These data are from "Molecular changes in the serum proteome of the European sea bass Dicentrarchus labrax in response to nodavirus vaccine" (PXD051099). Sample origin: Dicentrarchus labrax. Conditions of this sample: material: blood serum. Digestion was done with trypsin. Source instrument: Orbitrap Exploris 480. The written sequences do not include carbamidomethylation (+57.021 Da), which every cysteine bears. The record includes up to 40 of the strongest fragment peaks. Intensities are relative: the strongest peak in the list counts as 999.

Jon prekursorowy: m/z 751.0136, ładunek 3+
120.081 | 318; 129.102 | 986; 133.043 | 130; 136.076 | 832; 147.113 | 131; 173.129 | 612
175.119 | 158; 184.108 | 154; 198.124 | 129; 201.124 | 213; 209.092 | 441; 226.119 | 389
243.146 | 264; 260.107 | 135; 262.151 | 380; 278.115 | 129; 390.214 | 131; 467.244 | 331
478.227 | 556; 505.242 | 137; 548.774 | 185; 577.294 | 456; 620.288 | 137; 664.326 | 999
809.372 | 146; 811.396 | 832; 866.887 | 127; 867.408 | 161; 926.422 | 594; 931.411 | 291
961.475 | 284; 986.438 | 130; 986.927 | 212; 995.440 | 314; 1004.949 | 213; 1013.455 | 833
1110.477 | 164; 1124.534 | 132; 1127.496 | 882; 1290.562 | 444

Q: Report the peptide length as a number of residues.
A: Its length is 19 residues.

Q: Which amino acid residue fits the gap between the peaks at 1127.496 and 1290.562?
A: Measured gap 163.066 versus residue mass 163.063: a match to tyrosine (Y).

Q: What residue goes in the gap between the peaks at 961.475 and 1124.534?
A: Delta = 163.059; match: tyrosine (Y) (residue mass 163.063).

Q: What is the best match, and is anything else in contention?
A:
1. NKFDKDNVYNSDFSVSESR (firm, 99%)

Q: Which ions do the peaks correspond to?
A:
F immonium 120.081
Y immonium 136.076
y1 175.119
b2-NH3 226.119
b2 243.146
y2 262.151
YN internal 278.115
b3 390.214
y4 478.227
b4 505.242
y5 577.294
y6 664.326
y7 811.396
y8 926.422
y16^2+ 931.411
b8 961.475
b17-H2O^2+ 986.438
b17-NH3^2+ 986.927
b17^2+ 995.440
y17^2+ 1004.949
y9 1013.455
y10-NH3 1110.477
b9 1124.534
y10 1127.496
y11 1290.562